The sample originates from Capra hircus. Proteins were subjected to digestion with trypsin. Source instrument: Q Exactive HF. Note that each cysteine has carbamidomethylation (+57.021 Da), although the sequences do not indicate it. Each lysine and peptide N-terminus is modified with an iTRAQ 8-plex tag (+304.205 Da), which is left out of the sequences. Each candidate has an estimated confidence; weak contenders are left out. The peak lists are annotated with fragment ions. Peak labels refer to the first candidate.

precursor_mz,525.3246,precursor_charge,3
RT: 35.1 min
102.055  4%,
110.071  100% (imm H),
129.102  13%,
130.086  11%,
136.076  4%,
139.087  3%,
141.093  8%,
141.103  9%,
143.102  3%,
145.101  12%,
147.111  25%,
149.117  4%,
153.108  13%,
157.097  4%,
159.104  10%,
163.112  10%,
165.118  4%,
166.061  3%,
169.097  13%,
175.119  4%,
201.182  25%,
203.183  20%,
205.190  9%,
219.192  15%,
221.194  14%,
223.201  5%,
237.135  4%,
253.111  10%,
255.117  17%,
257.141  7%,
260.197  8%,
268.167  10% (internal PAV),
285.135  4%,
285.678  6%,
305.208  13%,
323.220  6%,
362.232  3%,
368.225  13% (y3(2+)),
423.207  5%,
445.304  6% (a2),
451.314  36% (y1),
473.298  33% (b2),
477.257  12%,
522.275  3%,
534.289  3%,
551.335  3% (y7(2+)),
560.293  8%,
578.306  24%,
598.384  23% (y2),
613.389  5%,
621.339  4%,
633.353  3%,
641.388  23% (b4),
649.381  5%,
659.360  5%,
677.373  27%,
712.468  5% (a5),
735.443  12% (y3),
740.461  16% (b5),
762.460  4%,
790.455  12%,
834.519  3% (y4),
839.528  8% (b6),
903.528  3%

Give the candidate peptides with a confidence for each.
PAPAVVHFK
Conf.: 99%

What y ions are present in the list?
y1, y2, y3, y4 and y7.

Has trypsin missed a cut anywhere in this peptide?
Count: 0.

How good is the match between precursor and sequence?
Since the calculated m/z is 525.3273, the error works out to -5.2 ppm.